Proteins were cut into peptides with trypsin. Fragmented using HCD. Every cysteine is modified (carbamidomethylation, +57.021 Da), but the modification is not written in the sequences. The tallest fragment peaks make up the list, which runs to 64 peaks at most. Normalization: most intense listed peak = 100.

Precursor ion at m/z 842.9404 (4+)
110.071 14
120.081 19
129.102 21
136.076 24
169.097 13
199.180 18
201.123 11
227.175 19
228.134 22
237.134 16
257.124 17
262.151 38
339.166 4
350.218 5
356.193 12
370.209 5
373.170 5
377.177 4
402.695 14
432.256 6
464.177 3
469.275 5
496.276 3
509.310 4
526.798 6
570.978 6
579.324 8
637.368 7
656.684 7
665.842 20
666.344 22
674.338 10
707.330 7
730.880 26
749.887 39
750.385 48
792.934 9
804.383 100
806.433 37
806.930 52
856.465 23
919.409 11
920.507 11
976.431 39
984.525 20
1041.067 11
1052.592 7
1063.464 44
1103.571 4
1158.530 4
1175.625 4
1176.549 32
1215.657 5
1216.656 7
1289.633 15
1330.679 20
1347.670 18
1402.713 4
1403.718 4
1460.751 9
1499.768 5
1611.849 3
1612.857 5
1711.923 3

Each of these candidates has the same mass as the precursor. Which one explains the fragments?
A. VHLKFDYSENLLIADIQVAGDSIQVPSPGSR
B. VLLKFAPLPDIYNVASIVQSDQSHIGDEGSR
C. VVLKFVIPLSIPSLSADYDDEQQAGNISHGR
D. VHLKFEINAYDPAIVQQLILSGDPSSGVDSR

The answer is VHLKFEINAYDPAIVQQLILSGDPSSGVDSR, option D. Matched b and y ions by option: 3 for A, 1 for B, 1 for C and 22 for D.

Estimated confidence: 99%
Peaks accounted for: 262.151 [y2] | 377.177 [y3] | 707.330 [y7] | 804.383 [y8] | 402.695 [y8(2+)] | 919.409 [y9] | 976.431 [y10] | 1063.464 [y11] | 1176.549 [y12] | 1289.633 [y13] | 1402.713 [y14] | 237.134 [b2] | 350.218 [b3] | 1052.592 [b9] | 526.798 [b9(2+)] | 1215.657 [b10] | 1330.679 [b11] | 665.842 [b11(2+)] | 749.887 [b13(2+)] | 1611.849 [b14] | 806.433 [b14(2+)] | 570.978 [b15(3+)] | 1158.530 [y12-H2O] | 169.097 [int. PA] | 199.180 [int. LI-CO] | 201.123 [int. LS] | 227.175 [int. LI] | 228.134 [int. IN] | 257.124 [int. QQ] | 356.193 [int. VQQ] | 370.209 [int. QQL] | 373.170 [int. LSGD] | 464.177 [int. NAYD] | 469.275 [int. IVQQ] | 509.310 [int. PAIVQ] | 637.368 [int. PAIVQQ] | 110.071 [H immonium] | 120.081 [F immonium] | 136.076 [Y immonium] | 666.344 [b11(2+) 13C] | 750.385 [b13(2+) 13C] | 806.930 [b14(2+) 13C] | 1216.656 [b10 13C] | 1403.718 [y14 13C] | 1612.857 [b14 13C]